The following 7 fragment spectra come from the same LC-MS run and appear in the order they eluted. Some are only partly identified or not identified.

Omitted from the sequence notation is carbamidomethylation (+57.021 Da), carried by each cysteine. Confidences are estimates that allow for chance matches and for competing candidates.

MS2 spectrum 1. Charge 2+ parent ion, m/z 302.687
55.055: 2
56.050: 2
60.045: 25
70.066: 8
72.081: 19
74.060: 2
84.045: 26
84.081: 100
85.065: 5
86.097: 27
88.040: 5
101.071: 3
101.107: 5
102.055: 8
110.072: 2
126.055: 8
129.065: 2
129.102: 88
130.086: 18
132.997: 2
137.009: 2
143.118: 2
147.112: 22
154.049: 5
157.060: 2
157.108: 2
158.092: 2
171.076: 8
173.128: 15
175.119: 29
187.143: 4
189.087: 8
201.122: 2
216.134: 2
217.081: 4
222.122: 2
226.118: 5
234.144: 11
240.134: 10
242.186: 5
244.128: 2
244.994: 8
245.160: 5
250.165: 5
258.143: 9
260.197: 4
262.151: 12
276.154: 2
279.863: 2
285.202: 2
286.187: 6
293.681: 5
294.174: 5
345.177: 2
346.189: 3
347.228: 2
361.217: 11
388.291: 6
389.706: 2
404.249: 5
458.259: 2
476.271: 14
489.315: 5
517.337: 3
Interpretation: unknown
Neutral mass: 603.359 Da

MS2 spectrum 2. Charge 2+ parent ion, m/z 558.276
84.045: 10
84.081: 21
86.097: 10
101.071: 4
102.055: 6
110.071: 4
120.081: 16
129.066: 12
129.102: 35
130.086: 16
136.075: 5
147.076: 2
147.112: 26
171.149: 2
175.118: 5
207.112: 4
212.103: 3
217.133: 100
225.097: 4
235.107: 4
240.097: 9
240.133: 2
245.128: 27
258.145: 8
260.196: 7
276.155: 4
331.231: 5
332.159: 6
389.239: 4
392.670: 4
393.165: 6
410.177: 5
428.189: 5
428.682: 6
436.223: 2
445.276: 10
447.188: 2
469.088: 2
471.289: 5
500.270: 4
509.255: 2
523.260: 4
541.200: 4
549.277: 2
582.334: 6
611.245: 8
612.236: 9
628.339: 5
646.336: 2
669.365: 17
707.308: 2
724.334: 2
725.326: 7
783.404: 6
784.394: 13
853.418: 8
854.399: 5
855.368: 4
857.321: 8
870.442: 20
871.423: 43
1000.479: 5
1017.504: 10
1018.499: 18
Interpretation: unassigned
Neutral mass: 1114.537 Da
Part of the spectrum fits: PFSNSHNALK/2 at m/z 557.79, with 147.112 y1; 245.128 b2; 260.196 y2; 332.159 b3; 445.276 y4; 582.334 y5; 669.365 y6; 870.442 y8; 1017.504 y9

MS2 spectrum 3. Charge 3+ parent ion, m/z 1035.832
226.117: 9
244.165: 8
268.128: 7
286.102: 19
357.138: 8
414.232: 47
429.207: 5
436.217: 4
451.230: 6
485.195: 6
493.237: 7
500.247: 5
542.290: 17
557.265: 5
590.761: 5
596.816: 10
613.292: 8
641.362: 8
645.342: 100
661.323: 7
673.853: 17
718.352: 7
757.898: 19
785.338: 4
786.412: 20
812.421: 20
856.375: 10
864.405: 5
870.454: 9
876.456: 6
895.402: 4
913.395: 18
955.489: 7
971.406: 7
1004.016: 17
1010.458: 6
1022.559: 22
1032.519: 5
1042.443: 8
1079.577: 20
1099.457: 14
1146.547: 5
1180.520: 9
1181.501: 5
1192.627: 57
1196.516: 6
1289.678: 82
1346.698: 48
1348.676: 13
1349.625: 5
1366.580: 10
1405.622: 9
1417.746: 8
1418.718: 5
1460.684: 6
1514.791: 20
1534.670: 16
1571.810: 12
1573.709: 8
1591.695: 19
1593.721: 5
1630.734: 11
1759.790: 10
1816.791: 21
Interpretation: unknown
Neutral mass: 3104.474 Da

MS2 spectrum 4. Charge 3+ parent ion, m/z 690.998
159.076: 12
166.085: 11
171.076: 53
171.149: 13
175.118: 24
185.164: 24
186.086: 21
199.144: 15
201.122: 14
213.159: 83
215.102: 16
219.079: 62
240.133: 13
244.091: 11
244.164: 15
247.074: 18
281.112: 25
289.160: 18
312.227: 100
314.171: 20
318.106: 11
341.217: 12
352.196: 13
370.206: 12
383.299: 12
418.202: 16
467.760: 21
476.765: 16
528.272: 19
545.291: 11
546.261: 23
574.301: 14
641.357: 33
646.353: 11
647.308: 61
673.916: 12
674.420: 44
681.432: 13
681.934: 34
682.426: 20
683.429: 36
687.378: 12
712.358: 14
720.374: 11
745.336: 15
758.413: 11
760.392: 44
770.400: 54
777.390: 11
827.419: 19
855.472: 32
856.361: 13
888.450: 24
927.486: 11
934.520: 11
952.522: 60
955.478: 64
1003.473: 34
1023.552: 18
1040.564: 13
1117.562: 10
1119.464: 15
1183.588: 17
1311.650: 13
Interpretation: no reliable match
Neutral mass: 2069.972 Da
Part of the spectrum fits: RIEELEGQLDQLTQENR/3 at m/z 691.02, with 175.118 y1; 289.160 y2; 418.202 y3; 546.261 y4; 647.308 y5; 760.392 y6; 770.400 b6; 888.450 y7; 955.478 b8; 1003.473 y8; 1183.588 b10; 1311.650 b11

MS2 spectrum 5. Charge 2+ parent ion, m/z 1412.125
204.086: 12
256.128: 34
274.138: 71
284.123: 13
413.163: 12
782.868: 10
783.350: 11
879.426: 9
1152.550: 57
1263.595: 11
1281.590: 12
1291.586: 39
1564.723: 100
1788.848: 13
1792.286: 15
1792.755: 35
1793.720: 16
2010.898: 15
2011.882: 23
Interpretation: unknown
Neutral mass: 2822.235 Da

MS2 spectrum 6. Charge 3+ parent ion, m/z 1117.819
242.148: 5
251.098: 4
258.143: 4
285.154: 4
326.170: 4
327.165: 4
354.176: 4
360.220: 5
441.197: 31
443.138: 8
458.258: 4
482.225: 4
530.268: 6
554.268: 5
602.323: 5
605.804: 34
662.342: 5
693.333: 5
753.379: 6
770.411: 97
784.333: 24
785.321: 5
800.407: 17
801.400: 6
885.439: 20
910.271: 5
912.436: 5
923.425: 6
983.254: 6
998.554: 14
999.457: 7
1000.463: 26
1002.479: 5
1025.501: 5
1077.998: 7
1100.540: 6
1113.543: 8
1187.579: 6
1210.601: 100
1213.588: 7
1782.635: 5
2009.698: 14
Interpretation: unidentified
Neutral mass: 3350.435 Da

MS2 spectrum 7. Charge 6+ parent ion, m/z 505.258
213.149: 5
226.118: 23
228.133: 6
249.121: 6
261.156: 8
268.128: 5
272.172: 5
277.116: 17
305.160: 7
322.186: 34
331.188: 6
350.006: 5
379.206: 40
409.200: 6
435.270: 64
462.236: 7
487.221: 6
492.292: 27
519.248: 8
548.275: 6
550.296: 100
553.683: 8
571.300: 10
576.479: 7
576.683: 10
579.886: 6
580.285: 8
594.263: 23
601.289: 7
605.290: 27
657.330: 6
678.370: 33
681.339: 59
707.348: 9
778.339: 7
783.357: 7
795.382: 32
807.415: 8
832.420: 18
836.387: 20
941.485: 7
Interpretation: none found
Neutral mass: 3025.504 Da
Part of the spectrum fits: AKFEELNMDLFR/3 at m/z 504.92, with 322.186 y2; 435.270 y3; 550.296 y4; 605.290 b5; 681.339 y5; 795.382 y6; 832.420 b7

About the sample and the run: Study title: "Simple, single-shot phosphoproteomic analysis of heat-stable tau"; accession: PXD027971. Organisms in this study: Macaca mulatta and Rattus norvegicus. enzyme=trypsin. Spectra were acquired on Q Exactive.